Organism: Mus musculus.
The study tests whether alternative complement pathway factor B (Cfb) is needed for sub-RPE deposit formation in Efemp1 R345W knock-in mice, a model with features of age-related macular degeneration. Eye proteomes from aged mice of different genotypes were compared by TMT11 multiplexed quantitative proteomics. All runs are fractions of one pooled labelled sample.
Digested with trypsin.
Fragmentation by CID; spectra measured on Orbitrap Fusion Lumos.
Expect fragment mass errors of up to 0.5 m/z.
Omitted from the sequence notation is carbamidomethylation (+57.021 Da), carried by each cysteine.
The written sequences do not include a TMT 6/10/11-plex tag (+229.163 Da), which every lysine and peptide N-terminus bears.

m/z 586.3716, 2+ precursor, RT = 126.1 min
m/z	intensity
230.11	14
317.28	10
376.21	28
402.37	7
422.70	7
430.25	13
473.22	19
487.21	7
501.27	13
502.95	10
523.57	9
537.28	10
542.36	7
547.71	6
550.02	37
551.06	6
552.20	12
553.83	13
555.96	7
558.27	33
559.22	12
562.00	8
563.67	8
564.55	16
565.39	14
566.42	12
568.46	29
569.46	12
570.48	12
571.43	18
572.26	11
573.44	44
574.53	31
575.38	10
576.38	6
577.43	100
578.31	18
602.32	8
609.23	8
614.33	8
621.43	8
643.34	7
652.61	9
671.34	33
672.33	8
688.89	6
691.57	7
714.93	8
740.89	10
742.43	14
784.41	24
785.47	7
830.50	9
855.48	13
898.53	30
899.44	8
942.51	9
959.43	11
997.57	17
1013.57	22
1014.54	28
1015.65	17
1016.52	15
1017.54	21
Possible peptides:
- SLQLINVR (0.99)
PTMs: only the fixed ones
Precursor mass error: -0.1 ppm
Matched intensity: 36%
Bond coverage: 7 of 7
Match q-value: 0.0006
Observed mass: 1170.729 Da
Peak annotations:
317.28 b1
402.37 a2
430.25 b2
501.27 y4
558.27 b3
559.22 b3 13C
577.43 prec-H2O 2+
614.33 y5
643.34 a4
671.34 b4
672.33 b4 13C
742.43 y6
784.41 b5
785.47 b5 13C
855.48 y7
898.53 b6
899.44 b6 13C
997.57 b7